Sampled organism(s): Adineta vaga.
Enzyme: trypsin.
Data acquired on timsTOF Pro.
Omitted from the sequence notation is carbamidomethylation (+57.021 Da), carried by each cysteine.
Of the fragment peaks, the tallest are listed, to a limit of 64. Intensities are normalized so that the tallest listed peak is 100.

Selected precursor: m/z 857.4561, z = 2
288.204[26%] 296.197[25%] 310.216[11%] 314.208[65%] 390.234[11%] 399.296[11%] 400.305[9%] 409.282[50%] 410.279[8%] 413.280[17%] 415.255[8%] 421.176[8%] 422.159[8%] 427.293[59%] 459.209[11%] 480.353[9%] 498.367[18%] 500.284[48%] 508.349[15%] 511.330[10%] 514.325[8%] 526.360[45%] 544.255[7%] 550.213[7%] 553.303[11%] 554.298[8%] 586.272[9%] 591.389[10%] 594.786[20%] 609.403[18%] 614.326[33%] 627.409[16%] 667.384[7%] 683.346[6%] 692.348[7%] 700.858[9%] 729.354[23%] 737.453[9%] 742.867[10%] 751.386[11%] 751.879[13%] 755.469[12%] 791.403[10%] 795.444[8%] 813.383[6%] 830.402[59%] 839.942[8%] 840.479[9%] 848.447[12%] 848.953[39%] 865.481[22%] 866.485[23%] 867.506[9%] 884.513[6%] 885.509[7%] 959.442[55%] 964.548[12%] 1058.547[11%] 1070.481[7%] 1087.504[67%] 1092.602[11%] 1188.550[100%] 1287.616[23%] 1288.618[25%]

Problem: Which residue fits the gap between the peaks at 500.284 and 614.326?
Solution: The step is 114.042; asparagine (N) has residue mass 114.043 and matches it.

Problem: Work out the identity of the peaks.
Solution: y10 at 1188.550, y9 at 1087.504, b3 at 314.208, y7 at 830.402, b4 at 427.293, y8 at 959.442, b4-H2O at 409.282, y4 at 500.284, b5 at 526.360, y5 at 614.326, y2 at 288.204, y11 13C at 1288.618, b3-H2O at 296.197, y11 at 1287.616, y6 at 729.354, y10^2+ at 594.786, b6-H2O at 609.403, a5 at 498.367, b6 at 627.409, b5-H2O at 508.349, b7 at 755.469, parent-H2O^2+ at 848.447, y13^2+ at 751.386, a4 at 399.296, y13-NH3^2+ at 742.867, y10-NH3^2+ at 586.272, y12^2+ at 700.858, b7-H2O at 737.453, internal-TLVT at 415.255, y9^2+ at 544.255, b8 13C at 885.509, y12-NH3^2+ at 692.348, y9-NH3 at 1070.481, y7-NH3 at 813.383, b8 at 884.513

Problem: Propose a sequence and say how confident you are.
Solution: VLTLVTQETDNPDLR (near certain)

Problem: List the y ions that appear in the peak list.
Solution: y2, y4, y5, y6, y7, y8, y9, y10, y11, y12 and y13.

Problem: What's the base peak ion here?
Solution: The peak at m/z 1188.550 comes from y10, that is, the last 10 residues (TQETDNPDLR), charge 1+.

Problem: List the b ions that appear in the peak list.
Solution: b3, b4, b5, b6, b7 and b8.

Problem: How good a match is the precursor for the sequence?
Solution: The calculated m/z is 857.4545, so the error is +1.8 ppm.